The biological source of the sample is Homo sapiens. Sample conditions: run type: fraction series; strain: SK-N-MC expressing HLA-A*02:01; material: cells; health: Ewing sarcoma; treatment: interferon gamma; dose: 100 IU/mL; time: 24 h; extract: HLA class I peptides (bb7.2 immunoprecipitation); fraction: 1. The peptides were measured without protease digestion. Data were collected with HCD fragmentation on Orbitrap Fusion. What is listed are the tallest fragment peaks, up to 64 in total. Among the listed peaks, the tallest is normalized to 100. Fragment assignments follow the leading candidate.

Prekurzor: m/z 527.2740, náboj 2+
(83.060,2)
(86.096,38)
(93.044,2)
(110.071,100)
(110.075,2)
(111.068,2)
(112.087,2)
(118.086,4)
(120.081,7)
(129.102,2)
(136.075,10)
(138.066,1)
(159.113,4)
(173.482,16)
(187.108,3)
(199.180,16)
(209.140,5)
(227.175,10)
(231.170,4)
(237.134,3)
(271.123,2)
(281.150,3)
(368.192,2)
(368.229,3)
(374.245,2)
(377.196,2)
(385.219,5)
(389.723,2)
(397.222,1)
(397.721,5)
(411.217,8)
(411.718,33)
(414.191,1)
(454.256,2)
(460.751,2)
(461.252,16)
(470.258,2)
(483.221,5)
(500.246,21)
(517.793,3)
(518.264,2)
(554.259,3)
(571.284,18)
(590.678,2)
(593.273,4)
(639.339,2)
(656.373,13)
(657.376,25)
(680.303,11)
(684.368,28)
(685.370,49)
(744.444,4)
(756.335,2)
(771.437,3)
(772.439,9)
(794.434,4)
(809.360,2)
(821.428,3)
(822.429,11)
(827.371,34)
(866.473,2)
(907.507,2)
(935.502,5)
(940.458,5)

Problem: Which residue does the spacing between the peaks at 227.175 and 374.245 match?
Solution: Between the peaks lies a gap of 147.070, matching phenylalanine (F), for which the residue mass is 147.068.

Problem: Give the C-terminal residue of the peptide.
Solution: It is alanine (A).

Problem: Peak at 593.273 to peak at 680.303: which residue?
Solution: The spacing comes out at 87.030. That corresponds to serine (S), residue mass 87.032.

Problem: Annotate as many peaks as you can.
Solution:
imm L/I	86.096
imm R-NH3	112.087
imm F	120.081
a(2)	199.180
b(2)	227.175
b(3)	374.245
y(3)	377.196
y(7)^2	414.191
parent-H2O^2	518.264
y(5)	593.273
y(6)	680.303
y(7)-H2O	809.360
y(7)	827.371
y(8)	940.458

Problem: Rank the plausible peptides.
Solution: ILFSSEMRA
Confidence: 0.99
Could also be: none
Further peaks fit a co-eluting peptide: RLDDAIHVL, charge 2, m/z 526.30; its peaks: y(2) 231.170, y(3) 368.229, b(3) 385.219, b(4) 500.246, b(5) 571.284, b(6) 684.368, b(7) 821.428